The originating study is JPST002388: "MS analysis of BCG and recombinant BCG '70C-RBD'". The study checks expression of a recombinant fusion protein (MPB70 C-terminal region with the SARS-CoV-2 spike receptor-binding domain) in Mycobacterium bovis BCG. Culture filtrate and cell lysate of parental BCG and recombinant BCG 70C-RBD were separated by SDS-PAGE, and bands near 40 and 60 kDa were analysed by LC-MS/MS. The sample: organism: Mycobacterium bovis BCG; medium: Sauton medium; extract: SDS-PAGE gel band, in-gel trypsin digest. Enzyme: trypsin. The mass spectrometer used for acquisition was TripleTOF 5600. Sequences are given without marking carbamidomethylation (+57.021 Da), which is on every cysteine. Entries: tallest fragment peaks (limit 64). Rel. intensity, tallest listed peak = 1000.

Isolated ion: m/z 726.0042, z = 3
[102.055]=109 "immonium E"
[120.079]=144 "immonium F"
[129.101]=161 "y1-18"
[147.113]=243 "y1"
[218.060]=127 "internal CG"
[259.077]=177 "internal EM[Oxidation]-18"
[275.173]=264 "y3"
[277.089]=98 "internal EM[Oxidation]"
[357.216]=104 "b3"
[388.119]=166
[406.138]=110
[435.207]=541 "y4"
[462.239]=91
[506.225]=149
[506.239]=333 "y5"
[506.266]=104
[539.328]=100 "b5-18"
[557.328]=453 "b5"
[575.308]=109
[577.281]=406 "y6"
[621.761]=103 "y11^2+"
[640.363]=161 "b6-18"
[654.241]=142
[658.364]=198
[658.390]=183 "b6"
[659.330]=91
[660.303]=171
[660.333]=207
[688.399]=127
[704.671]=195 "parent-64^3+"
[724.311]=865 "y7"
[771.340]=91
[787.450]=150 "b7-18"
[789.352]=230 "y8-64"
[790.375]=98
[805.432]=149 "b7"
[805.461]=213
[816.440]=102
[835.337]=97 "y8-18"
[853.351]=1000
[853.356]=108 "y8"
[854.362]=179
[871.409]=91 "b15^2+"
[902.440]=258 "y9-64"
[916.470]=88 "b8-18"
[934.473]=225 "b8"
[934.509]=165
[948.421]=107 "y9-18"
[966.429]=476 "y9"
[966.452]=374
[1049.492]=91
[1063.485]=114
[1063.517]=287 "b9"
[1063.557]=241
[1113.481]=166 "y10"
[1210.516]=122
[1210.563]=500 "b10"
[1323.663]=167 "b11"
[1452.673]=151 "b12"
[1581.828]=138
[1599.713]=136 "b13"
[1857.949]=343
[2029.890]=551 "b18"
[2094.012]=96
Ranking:
- KLDTVTFEEM[Oxidation]LEM[Oxidation]AACGAK (very high)
Modifications: oxidation on M10 and oxidation on M13 | Formula: C91H150N22O33S3 | Calculated monoisotopic mass: 2174.9898 Da | Cleavages seen: 14 of 18 | Precursor neutral mass: 2174.991 Da | Order taken from the database: K1-D3, T4-V5, G17-A18